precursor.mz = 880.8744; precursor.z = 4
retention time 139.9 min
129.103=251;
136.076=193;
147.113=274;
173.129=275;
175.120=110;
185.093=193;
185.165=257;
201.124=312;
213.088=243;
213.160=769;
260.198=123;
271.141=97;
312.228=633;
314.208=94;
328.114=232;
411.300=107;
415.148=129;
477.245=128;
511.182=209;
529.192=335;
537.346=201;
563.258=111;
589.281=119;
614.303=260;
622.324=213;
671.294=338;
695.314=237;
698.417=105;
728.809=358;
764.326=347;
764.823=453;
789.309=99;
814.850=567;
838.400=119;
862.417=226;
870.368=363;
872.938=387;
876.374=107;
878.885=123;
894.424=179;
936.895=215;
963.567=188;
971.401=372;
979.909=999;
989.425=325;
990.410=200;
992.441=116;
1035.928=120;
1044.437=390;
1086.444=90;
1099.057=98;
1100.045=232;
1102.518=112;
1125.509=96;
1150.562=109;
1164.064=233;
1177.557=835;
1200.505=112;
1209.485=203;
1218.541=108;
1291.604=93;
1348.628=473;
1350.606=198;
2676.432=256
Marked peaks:
175.120,y1
477.245,y4
614.303,y5
838.400,y7
1125.509,y10
563.258,y10 2+
671.294,y12 2+
728.809,y13 2+
764.326,y14 2+
814.850,y15 2+
878.885,y16 2+
979.909,y18 2+
1044.437,y19 2+
1209.485,y22 2+
213.088,b2
328.114,b3
415.148,b4
529.192,b5
789.309,b7
989.425,b9
1102.518,b10
870.368,y16-NH3 2+
1035.928,y19-NH3 2+
1086.444,y20-NH3 2+
511.182,b5-H2O
1200.505,b11-NH3
185.093,a2
876.374,precursor-NH3 4+
173.129,int. SL-CO
201.124,int. SL
314.208,int. SLL
136.076,Imm-Y
764.823,y14 2+ isotope
Assignment: DPDSNPYSLLDNTESDQTADTDASESHHSTNR via the M+1 peak
Posterior probability: 90%
Other contenders: none in contention
Elemental formula: C140H211N43O64 | Theoretical neutral mass: 3518.4578 Da | Explained intensity: 51% | Bonds covered: 19 of 31 | From protein: RNA-binding protein FXR1 (FXR1, P51114) | Residues: 471-502 | Taxon: Homo sapiens | Measured neutral mass: 3519.468 Da (M+1 peak) | Order not fixed by the main ion series: D1-P2, P6-Y7, S8-L9, D11-T13, S15-D16, T21-D22, A23-E25, S26-H27, S29-N31

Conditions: Taxon: Homo sapiens. Sample details: material: cell line; strain: A2780CP70. The enzyme used for digestion was trypsin. Fragmentation mode: HCD.